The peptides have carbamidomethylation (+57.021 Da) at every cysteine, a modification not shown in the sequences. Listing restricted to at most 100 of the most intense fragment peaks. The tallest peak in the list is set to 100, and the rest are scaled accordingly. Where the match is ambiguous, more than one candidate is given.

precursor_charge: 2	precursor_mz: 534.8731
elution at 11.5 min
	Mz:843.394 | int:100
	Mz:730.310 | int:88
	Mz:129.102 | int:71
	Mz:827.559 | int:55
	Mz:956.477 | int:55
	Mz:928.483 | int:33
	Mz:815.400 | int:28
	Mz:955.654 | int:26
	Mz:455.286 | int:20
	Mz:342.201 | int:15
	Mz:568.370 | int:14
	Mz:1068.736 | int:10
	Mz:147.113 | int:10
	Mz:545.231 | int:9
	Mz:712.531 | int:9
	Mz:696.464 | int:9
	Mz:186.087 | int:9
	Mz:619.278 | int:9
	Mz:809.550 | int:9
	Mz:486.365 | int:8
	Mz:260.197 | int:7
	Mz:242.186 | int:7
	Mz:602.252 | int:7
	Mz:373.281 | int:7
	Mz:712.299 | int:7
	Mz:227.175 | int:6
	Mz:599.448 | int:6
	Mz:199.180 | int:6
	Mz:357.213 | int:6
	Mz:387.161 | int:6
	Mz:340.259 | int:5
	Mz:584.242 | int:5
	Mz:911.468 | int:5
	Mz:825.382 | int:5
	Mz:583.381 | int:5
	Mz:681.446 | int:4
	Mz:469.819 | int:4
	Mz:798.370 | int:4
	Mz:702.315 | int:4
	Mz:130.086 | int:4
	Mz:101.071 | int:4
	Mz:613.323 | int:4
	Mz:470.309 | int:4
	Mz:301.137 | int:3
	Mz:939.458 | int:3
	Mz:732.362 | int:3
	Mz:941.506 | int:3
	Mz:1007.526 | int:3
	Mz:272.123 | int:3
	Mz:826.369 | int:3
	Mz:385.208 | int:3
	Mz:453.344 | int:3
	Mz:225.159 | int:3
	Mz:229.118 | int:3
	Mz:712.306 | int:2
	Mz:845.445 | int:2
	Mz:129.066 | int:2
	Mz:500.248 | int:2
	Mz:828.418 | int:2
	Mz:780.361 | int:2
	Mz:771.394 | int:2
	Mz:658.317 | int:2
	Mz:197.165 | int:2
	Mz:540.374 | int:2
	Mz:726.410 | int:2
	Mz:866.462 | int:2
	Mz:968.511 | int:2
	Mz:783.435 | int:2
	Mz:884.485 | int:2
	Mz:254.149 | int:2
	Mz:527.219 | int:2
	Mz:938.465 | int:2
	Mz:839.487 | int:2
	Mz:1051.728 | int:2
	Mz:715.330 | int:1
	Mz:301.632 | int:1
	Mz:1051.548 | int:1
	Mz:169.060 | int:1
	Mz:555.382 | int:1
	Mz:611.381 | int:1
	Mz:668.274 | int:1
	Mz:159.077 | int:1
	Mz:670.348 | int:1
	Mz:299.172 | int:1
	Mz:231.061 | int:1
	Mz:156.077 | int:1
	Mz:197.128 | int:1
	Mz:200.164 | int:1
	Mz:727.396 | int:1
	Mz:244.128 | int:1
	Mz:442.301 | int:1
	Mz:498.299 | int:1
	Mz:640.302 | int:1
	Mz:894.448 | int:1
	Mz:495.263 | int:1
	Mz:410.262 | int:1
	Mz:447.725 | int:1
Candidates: {"LKDLILLIK": "99%"}
PTMs: none
Calculated mass: 1067.7318 Da
Mass error: -0.2 ppm
Share of listed intensity explained: 37%
Cleavages seen: 8 of 8
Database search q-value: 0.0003
Order not fixed by the main ion series: none
Annotation: [(129.102, "y_1-H2O"), (130.086, "y_1-NH3"), (147.113, "y_1"), (225.159, "b_2-NH3"), (242.186, "b_2"), (260.197, "y_2"), (340.259, "internal-LIL"), (342.201, "internal-DLI"), (357.213, "b_3"), (373.281, "y_3"), (453.344, "internal-LILL"), (455.286, "internal-DLIL"), (469.819, "y_8-NH3^2+"), (486.365, "y_4"), (555.382, "a_5"), (583.381, "b_5"), (599.448, "y_5"), (696.464, "b_6"), (712.531, "y_6"), (809.550, "b_7"), (827.559, "y_7"), (955.654, "y_8"), (1068.736, "prec")]

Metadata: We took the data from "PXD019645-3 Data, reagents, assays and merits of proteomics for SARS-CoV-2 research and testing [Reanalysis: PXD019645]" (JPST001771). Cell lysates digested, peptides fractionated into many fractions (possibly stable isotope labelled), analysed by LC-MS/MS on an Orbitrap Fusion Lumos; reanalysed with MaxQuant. Sample details: material: cells. Proteolytic enzyme: trypsin. Acquisition instrument: Orbitrap Fusion Lumos.